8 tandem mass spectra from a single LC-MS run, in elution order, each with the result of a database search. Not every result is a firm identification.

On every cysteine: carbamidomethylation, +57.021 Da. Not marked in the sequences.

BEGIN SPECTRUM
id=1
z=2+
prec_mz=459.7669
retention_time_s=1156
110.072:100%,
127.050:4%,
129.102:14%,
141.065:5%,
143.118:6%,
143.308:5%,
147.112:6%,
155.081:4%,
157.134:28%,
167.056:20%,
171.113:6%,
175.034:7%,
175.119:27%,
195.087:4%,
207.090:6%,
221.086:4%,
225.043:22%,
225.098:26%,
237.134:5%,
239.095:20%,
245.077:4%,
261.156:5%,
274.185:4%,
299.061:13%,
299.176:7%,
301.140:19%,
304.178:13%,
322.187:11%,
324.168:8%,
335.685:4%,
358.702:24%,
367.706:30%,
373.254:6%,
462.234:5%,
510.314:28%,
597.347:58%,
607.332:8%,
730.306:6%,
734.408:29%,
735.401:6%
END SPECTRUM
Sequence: AIHSHVVR
Probability: 99%
Modifications: none
Formula: C40H67N15O10
Share of listed intensity explained: 68%
Residues whose order the peaks leave open: A1-I2
Peak identities: 110.072 H immonium | 597.347 y5 | 367.706 y6^2+ | 734.408 y6 | 510.314 y4 | 157.134 a2 | 175.119 y1 | 225.098 int HS | 358.702 y6-H2O^2+ | 304.178 b3-H2O | 322.187 b3 | 324.168 int SHV | 299.176 y5^2+ | 373.254 y3 | 207.090 int HS-H2O | 237.134 int HV | 274.185 y2

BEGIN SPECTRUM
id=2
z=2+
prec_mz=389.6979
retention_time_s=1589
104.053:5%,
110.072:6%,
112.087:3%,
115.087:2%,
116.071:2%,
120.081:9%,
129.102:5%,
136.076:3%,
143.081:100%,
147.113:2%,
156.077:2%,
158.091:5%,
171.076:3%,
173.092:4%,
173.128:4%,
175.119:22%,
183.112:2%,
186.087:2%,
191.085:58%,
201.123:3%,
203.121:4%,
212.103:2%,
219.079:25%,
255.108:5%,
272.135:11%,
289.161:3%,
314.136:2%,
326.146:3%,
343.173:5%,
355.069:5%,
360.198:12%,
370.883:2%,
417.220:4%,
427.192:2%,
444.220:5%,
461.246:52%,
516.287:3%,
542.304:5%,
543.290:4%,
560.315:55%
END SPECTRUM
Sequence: SMVTANR
Probability: 99%
Modifications: none
Formula: C30H55N11O11S
Share of listed intensity explained: 63%
Residues whose order the peaks leave open: S1-M2
Peak identities: 191.085 a2 | 560.315 y5 | 461.246 y4 | 219.079 b2 | 175.119 y1 | 360.198 y3 | 272.135 y2-NH3 | 444.220 y4-NH3 | 104.053 M immonium | 343.173 y3-NH3 | 542.304 y5-H2O | 158.091 y1-NH3 | 543.290 y5-NH3 | 173.092 int TA | 173.128 int VT-CO | 201.123 int VT | 289.161 y2 | 112.087 R-NH3 immonium | 186.087 int AN | 183.112 int VT-H2O

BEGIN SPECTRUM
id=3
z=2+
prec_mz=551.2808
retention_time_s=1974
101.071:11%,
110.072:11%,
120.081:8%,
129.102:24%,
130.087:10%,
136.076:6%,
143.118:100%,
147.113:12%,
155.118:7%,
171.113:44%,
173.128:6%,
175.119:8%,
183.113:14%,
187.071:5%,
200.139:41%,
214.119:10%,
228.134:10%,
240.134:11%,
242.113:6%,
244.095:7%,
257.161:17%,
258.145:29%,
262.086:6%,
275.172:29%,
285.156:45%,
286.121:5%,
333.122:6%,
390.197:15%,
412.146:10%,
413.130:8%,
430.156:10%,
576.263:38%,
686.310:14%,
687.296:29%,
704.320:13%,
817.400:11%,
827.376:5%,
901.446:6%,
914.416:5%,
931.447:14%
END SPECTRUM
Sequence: AVNIQGEDQK
Probability: 99%
Modifications: none
Formula: C45H76N14O18
Share of listed intensity explained: 82%
Residues whose order the peaks leave open: A1-V2, G6-E7
Peak identities: 143.118 a2 | 285.156 b3 | 171.113 b2 | 200.139 int NI-CO | 576.263 y5 | 275.172 y2 | 687.296 y6-NH3 | 258.145 y2-NH3 | 129.102 y1-H2O | 257.161 a3 | 390.197 y3 | 686.310 y6-H2O | 931.447 y8 | 704.320 y6 | 147.113 y1 | 817.400 y7 | 101.071 Q immonium | 430.156 int QGED | 130.087 y1-NH3 | 228.134 int NI | 214.119 int VN | 244.095 int DQ | 914.416 y8-NH3 | 187.071 int GE

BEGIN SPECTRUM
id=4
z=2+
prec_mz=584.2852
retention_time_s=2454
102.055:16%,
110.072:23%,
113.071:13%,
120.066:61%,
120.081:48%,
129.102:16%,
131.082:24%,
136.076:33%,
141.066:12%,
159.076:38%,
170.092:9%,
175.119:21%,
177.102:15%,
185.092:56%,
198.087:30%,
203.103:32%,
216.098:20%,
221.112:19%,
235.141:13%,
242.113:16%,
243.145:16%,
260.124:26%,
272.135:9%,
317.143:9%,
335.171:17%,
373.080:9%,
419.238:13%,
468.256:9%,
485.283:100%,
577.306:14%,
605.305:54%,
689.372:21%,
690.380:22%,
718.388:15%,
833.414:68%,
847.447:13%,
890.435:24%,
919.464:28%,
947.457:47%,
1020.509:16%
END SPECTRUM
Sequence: VYRGEIDGGTT
Probability: 99%
Modifications: none
Formula: C49H78N14O19
Share of listed intensity explained: 57%
Residues whose order the peaks leave open: V1-R3, G4-E5
Peak identities: 833.414 b7 | 120.066 y1 | 605.305 b5 | 947.457 b9 | 159.076 int GT | 136.076 Y immonium | 203.103 y2-H2O | 198.087 int GGT-H2O | 919.464 a9 | 260.124 y3-H2O | 890.435 b8 | 131.082 int GT-CO | 216.098 int GGT | 221.112 y2 | 102.055 y1-H2O | 718.388 b6 | 577.306 a5 | 235.141 a2 | 419.238 b3 | 141.066 int GT-H2O | 317.143 y4-H2O

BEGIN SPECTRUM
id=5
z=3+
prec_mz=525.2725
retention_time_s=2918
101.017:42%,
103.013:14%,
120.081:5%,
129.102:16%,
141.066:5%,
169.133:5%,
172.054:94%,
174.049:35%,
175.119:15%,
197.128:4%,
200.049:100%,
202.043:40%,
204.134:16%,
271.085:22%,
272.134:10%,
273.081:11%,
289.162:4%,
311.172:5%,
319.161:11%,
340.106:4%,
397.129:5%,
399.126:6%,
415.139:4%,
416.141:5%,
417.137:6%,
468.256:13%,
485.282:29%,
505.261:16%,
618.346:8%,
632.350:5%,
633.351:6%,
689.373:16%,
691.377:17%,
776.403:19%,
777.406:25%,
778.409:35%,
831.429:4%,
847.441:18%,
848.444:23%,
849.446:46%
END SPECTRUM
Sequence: ADVKPSGETAISVDGK
Probability: 90%
Modifications: none
Formula: C66H112N18O26
Share of listed intensity explained: 9%
Residues whose order the peaks leave open: A1-A10, S12-V13, G15-K16
Peak identities: 129.102 y1-H2O | 204.134 y2 | 505.261 y5 | 319.161 y3 | 618.346 y6

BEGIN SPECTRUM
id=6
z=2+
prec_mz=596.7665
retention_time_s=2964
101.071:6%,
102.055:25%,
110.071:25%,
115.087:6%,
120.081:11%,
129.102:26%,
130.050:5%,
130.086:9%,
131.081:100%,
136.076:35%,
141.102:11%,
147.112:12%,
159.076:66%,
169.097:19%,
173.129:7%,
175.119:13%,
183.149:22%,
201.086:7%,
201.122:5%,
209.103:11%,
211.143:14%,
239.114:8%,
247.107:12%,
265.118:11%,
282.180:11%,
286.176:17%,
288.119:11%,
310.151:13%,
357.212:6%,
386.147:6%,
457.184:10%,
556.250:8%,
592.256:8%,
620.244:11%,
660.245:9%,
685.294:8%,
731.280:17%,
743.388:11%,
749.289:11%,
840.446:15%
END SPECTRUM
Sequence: SAEYM(+15.99)THAPLG
Probability: 30%
Peak identities: 131.081 a2 | 159.076 b2 | 136.076 Y immonium | 110.071 H immonium | 102.055 E immonium | 183.149 int PL-CO | 169.097 int AP | 286.176 y3 | 211.143 int PL | 310.151 int THA | 141.102 int AP-CO | 288.119 b3 | 209.103 int HA | 282.180 int APL | 457.184 int M(+15.99)THA | 239.114 int TH | 201.086 int AE | 357.212 y4 | 386.147 int M(+15.99)TH

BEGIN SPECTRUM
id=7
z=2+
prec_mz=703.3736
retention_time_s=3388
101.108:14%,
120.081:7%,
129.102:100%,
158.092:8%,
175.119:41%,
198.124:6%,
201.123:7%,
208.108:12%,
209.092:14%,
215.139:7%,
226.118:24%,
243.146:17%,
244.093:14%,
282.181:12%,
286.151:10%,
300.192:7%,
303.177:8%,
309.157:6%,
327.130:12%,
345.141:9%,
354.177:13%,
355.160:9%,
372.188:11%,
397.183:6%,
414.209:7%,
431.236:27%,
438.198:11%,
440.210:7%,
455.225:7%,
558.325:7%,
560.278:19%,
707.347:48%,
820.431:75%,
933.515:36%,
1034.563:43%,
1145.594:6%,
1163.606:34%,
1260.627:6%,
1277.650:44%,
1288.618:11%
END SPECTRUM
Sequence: KNETILFEQQR
Probability: 99%
Modifications: none
Formula: C61H100N18O20
Share of listed intensity explained: 73%
Residues whose order the peaks leave open: none
Peak identities: 820.431 y6 | 707.347 y5 | 1277.650 y10 | 1034.563 y8 | 175.119 y1 | 933.515 y7 | 1163.606 y9 | 431.236 y3 | 226.118 b2-NH3 | 560.278 y4 | 243.146 b2 | 101.108 a1 | 244.093 int NE | 354.177 y5^2+ | 327.130 int NET-H2O | 372.188 b3 | 286.151 y2-NH3 | 355.160 b3-NH3 | 345.141 int NET | 303.177 y2 | 158.092 y1-NH3 | 120.081 F immonium | 414.209 y3-NH3 | 215.139 int TI | 455.225 b4-H2O | 1145.594 y9-H2O | 1260.627 y10-NH3

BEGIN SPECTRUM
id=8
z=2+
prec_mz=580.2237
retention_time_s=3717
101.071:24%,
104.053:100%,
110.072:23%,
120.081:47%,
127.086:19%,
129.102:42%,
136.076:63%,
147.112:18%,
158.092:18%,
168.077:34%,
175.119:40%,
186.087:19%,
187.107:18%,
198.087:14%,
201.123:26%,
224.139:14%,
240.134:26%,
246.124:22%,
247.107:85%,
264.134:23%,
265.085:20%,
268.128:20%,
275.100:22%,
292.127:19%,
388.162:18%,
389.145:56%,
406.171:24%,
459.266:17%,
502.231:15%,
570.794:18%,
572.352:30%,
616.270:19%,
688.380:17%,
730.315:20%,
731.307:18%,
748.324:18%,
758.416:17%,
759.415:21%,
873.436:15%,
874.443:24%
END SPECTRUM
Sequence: QYNLDNM(+15.99)MD
Probability: 95%
Modifications: oxidation on M7
Formula: C46H70N12O19S2
Share of listed intensity explained: 42%
Residues whose order the peaks leave open: Q1-Y2, L4-N6, M8-D9
Peak identities: 104.053 M immonium | 136.076 Y immonium | 389.145 b3-NH3 | 406.171 b3 | 101.071 a1 | 264.134 a2 | 275.100 b2-NH3 | 265.085 y2 | 730.315 b6-H2O | 616.270 b5-H2O | 292.127 b2 | 388.162 b3-H2O | 731.307 b6-NH3 | 748.324 b6 | 502.231 b4-NH3

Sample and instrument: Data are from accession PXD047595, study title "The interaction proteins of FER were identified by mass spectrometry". Sample origin: Arabidopsis thaliana. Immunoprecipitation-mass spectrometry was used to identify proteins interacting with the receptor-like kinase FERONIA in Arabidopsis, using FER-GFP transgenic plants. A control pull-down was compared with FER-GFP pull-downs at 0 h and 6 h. The sample: genotype: FER-GFP transgenic; treatment: FER-GFP pull-down. Digestion protease: trypsin. Instrument: Q Exactive Plus; fragmentation: HCD.